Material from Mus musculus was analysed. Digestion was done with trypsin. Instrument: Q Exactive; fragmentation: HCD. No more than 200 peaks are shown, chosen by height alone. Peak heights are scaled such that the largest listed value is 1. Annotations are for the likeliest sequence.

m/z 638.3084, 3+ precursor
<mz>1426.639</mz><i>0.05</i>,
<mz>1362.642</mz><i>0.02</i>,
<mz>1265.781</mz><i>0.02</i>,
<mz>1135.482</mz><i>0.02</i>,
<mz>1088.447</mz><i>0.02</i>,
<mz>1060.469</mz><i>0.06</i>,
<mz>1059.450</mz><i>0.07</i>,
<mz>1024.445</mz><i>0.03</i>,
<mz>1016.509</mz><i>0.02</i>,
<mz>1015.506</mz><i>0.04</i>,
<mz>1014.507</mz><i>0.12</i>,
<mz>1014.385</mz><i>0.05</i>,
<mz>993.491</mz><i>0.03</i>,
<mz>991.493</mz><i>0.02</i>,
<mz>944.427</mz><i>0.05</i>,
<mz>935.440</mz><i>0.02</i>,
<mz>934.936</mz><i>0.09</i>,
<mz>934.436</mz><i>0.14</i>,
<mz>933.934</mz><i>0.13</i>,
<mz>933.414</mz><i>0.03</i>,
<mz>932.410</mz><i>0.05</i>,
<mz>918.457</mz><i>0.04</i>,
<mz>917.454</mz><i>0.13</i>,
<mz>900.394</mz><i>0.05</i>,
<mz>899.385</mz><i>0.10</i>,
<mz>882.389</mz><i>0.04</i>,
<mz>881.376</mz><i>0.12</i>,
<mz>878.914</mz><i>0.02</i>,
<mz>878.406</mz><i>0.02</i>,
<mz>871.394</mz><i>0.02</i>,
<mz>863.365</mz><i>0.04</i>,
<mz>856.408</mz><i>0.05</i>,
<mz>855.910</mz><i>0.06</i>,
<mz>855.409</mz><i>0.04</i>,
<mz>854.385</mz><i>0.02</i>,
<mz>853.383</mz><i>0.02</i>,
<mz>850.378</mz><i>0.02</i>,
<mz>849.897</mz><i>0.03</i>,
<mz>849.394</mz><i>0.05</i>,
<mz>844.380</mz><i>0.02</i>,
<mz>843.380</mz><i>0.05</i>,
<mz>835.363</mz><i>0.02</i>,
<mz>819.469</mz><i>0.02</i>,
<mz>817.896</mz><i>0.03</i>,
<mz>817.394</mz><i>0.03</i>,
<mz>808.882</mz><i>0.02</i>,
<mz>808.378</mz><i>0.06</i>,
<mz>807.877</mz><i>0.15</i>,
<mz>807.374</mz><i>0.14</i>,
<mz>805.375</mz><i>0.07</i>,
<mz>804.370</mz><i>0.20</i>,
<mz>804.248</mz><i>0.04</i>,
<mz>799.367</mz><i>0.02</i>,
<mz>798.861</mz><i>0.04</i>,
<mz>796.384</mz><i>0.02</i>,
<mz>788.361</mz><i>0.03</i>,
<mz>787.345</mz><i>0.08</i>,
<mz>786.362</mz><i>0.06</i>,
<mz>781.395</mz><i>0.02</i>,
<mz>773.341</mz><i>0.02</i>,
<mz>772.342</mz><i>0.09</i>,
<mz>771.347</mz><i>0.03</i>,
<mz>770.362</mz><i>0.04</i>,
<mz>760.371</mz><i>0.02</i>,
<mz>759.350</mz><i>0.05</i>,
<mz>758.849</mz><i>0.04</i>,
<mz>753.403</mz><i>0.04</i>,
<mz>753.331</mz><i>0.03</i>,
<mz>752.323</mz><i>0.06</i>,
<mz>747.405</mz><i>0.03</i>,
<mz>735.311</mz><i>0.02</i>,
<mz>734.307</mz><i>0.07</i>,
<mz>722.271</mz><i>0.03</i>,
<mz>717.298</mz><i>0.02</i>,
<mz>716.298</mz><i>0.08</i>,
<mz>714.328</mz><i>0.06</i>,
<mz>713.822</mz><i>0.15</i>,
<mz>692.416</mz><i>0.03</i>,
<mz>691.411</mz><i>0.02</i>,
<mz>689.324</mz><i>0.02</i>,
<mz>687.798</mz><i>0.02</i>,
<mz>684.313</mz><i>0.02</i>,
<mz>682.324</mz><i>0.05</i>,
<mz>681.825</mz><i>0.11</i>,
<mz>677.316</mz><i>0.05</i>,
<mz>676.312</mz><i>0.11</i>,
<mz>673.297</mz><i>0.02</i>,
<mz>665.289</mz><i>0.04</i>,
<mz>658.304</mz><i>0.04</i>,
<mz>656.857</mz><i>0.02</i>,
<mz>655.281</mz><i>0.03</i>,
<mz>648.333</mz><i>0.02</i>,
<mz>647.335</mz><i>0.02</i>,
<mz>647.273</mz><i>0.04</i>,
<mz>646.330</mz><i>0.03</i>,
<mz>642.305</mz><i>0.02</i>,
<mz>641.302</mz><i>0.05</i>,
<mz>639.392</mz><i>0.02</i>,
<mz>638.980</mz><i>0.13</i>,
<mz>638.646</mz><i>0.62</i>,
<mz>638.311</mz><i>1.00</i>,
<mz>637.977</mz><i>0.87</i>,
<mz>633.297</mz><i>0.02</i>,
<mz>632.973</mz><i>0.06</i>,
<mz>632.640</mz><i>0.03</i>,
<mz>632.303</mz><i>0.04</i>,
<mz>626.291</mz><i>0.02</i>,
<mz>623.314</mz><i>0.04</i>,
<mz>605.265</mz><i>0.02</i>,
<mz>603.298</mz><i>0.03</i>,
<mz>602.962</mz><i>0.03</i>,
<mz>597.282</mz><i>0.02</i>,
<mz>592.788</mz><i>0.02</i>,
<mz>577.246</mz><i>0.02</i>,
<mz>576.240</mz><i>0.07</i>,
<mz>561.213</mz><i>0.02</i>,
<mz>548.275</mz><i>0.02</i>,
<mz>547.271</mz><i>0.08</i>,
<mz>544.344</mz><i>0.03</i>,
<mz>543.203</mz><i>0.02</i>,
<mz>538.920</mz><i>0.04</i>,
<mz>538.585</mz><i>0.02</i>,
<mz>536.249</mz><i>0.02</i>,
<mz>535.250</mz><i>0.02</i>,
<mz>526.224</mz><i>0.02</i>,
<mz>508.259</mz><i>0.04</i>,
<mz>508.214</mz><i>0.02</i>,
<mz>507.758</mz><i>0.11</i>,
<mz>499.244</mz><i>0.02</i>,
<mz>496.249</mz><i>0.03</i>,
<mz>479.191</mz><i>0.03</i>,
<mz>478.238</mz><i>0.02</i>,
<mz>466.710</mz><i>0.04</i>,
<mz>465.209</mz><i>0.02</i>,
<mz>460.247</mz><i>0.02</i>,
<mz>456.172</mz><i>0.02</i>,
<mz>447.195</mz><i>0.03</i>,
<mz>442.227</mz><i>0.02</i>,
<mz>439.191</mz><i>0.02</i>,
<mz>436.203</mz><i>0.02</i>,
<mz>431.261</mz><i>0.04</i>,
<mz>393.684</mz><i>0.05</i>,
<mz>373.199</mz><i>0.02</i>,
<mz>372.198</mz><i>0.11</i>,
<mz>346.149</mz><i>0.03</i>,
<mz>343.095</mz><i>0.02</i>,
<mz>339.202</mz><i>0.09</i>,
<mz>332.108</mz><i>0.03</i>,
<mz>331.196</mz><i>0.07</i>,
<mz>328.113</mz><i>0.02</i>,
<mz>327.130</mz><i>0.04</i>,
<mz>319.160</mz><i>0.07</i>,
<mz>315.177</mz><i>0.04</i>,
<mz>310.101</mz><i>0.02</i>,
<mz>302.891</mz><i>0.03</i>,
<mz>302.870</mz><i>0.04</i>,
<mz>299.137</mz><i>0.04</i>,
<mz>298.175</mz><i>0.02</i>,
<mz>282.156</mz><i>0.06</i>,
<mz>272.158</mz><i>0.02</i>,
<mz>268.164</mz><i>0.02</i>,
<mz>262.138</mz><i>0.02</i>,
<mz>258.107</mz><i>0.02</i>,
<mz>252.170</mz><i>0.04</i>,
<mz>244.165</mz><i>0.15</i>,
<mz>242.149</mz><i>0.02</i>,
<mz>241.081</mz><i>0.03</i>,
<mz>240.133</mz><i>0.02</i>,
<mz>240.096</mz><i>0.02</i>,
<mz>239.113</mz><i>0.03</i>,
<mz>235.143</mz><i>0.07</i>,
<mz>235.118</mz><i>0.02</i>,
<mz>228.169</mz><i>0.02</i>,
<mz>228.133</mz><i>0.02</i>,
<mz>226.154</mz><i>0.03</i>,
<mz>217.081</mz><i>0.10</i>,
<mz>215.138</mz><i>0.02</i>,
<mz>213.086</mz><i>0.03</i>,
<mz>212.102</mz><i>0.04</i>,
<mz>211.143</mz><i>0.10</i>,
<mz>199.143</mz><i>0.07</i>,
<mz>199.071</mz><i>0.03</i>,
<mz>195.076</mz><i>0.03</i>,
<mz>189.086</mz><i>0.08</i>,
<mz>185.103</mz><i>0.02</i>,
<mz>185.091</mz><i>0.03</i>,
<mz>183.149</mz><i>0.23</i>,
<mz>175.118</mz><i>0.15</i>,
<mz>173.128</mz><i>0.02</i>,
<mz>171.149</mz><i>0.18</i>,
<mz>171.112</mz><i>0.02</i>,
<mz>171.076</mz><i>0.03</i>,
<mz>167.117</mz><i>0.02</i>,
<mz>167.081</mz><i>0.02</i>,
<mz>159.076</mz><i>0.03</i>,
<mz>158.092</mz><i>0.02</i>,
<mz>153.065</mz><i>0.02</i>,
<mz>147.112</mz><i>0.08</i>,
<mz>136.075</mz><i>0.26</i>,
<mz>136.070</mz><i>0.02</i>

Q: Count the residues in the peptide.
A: Its length is 17 residues.

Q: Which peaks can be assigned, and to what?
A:
147.112  y1 +K
244.165  y2 +P
331.196  y3 +S
547.271  y5 +SE
676.312  y6 +E
804.370  y7 +Q
917.454  y8 +L
1014.507  y9 +P
507.758  y9^2
465.209  b4
665.289  b6 +EA
752.323  b7 +S
899.385  b8 +F
835.363  b15^2
226.154  y2-H2O
442.227  y4-H2O
658.304  y6-H2O
786.362  y7-H2O
787.345  y7-NH3
393.684  y7-H2O^2
499.244  y9-NH3^2
346.149  b3-H2O
447.195  b4-H2O
576.240  b5-H2O
647.273  b6-H2O
734.307  b7-H2O
881.376  b8-H2O
871.394  a8
339.202  internal-PLQ
439.191  internal-HTEA
684.313  internal-PLQESE
508.259  y9^2 iso1
548.275  y5 iso1
577.246  b5-H2O iso1
677.316  y6 iso1
735.311  b7-H2O iso1
753.331  b7 iso1
805.375  y7 iso1
900.394  b8 iso1
918.457  y8 iso1
1015.506  y9 iso1
1016.509  y9 iso2

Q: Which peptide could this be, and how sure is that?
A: EPHTEASFPLQESESPK
How sure: fairly confident, 90%